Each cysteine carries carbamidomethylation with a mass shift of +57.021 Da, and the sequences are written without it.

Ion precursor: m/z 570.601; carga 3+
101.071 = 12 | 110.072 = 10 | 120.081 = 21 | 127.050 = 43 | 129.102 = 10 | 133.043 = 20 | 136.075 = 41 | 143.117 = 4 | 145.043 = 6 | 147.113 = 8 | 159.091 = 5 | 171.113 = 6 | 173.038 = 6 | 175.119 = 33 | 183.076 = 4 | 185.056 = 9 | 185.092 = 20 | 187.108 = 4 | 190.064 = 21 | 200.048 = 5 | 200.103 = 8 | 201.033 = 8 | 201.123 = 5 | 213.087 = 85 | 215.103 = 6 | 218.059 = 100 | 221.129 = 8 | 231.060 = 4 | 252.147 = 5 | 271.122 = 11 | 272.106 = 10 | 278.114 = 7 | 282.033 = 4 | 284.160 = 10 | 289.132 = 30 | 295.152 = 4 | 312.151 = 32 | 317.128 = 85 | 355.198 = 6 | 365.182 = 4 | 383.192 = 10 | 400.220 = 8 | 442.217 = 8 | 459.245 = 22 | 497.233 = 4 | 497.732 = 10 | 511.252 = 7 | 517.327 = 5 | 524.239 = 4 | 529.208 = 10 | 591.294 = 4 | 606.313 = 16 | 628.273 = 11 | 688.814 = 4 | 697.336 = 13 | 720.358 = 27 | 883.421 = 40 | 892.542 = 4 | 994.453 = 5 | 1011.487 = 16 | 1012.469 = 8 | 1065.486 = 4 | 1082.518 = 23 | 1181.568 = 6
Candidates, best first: {"CGVPDVAQYNFFHR": 0.99}
Modifications: only the fixed ones; Molecular formula: C77H108N22O21S; Matched intensity: 76%; Bonds covered: 10 of 13; Observed mass: 1708.781 Da; Stretches of unproven order: C1-G2, P4-D5, F12-H13
Annotation: 218.059: b2, 317.128: b3, 213.087: int(PD), 136.075: imm(Y), 883.421: y6, 175.119: y1, 289.132: a3, 720.358: y5, 1082.518: y8, 459.245: y3, 190.064: a2, 120.081: imm(F), 185.092: int(PD-CO), 133.043: a1, 1011.487: y7, 606.313: y4, 697.336: y11++, 101.071: imm(Q), 628.273: b6, 110.072: imm(H), 497.732: y7-NH3++, 383.192: int(PDVA), 529.208: b5, 200.103: int(AQ), 442.217: y6++, 278.114: int(YN), 511.252: int(PDVAQ), 215.103: int(DV), 171.113: int(VA), 200.048: b2-H2O, 994.453: y7-NH3, 187.108: int(DV-CO), 688.814: y11-NH3++, 591.294: y9++, 295.152: y2-NH3, 1065.486: y8-NH3, 143.117: int(VA-CO)

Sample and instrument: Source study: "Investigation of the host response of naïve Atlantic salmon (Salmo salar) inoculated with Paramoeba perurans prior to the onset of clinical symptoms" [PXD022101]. The sample material stems from Salmo salar. Recorded for this sample: material: blood serum. Digestion was done with trypsin. Instrument = Q Exactive; fragmentation = HCD.